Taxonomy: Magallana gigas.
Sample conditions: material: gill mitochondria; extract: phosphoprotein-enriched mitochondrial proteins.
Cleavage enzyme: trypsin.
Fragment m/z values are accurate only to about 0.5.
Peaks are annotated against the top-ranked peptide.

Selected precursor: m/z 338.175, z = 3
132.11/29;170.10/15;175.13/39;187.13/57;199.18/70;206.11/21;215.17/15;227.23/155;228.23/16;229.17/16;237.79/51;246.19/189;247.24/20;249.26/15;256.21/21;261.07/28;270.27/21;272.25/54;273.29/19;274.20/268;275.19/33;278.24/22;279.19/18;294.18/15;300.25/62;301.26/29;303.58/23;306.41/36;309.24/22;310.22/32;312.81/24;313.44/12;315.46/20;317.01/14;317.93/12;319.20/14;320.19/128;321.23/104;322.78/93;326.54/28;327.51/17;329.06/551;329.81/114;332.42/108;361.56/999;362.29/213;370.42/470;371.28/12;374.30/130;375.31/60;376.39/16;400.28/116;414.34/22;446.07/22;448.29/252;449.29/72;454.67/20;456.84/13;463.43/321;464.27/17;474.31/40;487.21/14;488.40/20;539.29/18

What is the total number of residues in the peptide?
Number of residues: 7.

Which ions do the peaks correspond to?
- 370.42: y5++
- 463.43: y6++
- 274.20: b2
- 246.19: a2
- 374.30: a3
- 332.42: parent-H2O+++
- 474.31: y3
- 175.13: y1
- 306.41: y4++

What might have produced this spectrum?
  SWQHLWR (99%)

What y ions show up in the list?
y1, y3, y4, y5 and y6.